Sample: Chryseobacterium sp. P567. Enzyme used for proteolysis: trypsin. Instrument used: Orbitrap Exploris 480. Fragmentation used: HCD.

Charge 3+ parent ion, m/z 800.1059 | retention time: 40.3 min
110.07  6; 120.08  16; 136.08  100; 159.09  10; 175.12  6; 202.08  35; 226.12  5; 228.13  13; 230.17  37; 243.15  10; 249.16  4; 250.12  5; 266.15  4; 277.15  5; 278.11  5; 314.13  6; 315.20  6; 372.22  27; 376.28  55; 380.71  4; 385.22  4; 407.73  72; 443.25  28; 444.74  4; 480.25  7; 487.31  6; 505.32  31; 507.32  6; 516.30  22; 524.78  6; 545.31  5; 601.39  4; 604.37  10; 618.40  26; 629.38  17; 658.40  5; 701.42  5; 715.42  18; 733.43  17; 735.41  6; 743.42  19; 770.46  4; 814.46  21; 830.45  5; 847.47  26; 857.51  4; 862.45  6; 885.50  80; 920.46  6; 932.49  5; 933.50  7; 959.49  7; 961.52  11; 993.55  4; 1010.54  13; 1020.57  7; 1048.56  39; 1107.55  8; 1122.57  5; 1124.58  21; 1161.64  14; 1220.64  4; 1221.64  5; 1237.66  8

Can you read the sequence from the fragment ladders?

The 3+ precursor ion, m/z 800.1059, has neutral mass 2397.296 Da.

y series, C-terminal residue first, counted from water plus a proton (19.018):
y1 376.28: +357.26 = K(+229.16)
y2 505.32: +129.04 = E
y3 618.40: +113.08 = L/I
y4 733.43: +115.03 = D
y5 847.47: +114.04 = N
y6 1010.54: +163.07 = Y
y7 1124.58: +114.04 = N
y8 1237.66: +113.08 = L/I
Remainder from the last y ion to MH+: 1160.64 = a gap, left open

The b series goes from the N-terminus, and its starting value is a proton (1.007):
b 516.30: +515.29 = a gap, left open
b 629.38: +113.08 = L/I
b 743.42: +114.04 = N
b 814.46: +71.04 = A
b 885.50: +71.04 = A
b 1048.56: +163.06 = Y
b 1161.64: +113.08 = L/I

Reading, N- to C-terminus: [515.29]LNAAYLLNYNDLEK[TMT6plex] (unresolved stretches are given as masses). Read L as L or I.

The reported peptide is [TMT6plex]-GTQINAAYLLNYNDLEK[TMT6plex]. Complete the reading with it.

515.29 = [TMT6plex]-GTQ (calculated 515.291)
Calculated mass 2397.295 Da; observed 2397.296 Da.

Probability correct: 0.99
Labelled peaks: {"136.08": "imm(Y)", "228.13": "int IN", "230.17": "intact tag", "249.16": "int YL-28", "250.12": "int NY-28", "277.15": "int YL", "278.11": "int NY", "376.28": "y_1", "487.31": "y_2-18", "505.32": "y_2", "516.30": "b_3", "601.39": "a_4", "618.40": "y_3", "629.38": "b_4", "715.42": "y_4-18", "733.43": "y_4", "743.42": "b_5", "814.46": "b_6", "830.45": "y_5-17", "847.47": "y_5", "857.51": "a_7", "885.50": "b_7", "933.50": "y_14-17^2+", "1010.54": "y_6", "1020.57": "a_8", "1048.56": "b_8", "1107.55": "y_7-17", "1124.58": "y_7", "1161.64": "b_9", "1220.64": "y_8-17", "1221.64": "y_8-17 iso1", "1237.66": "y_8"}